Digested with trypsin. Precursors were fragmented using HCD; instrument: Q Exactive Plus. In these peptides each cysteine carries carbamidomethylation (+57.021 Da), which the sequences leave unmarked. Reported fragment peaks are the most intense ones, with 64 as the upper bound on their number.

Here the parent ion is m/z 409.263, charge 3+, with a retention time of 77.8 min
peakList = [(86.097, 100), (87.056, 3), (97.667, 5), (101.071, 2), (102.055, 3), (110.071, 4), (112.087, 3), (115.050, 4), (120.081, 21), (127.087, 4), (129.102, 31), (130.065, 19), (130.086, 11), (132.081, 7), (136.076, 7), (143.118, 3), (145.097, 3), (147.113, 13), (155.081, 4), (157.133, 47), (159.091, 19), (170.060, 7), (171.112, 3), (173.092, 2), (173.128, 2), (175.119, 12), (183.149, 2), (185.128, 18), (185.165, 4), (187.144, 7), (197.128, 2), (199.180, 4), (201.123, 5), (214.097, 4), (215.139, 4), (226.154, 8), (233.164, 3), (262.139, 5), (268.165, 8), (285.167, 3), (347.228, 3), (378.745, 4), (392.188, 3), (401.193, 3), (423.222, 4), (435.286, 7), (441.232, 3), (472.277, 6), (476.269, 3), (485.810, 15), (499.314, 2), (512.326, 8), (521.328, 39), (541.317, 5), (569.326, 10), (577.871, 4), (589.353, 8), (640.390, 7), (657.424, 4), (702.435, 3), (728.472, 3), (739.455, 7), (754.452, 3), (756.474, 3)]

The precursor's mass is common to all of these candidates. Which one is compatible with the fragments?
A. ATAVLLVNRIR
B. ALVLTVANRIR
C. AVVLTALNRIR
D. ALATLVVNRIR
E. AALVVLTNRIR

D
In terms of matched b and y ions, the counts are 4 for A, 4 for B, 3 for C, 7 for D and 3 for E.

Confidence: 0.95
Peak identities: 86.097 -> immonium L/I, 87.056 -> immonium N, 112.087 -> immonium R-NH3, 145.097 -> int. AT-CO, 155.081 -> int. AT-H2O, 157.133 -> a2, 173.092 -> int. AT, 175.119 -> y1, 185.128 -> b2, 187.144 -> int. TL-CO, 197.128 -> int. TL-H2O, 215.139 -> int. TL, 378.745 -> y6²⁺, 435.286 -> y7²⁺, 485.810 -> y8²⁺, 512.326 -> y9-H2O²⁺, 521.328 -> y9²⁺, 541.317 -> y4-NH3, 577.871 -> y10²⁺, 640.390 -> y5-NH3, 739.455 -> y6-NH3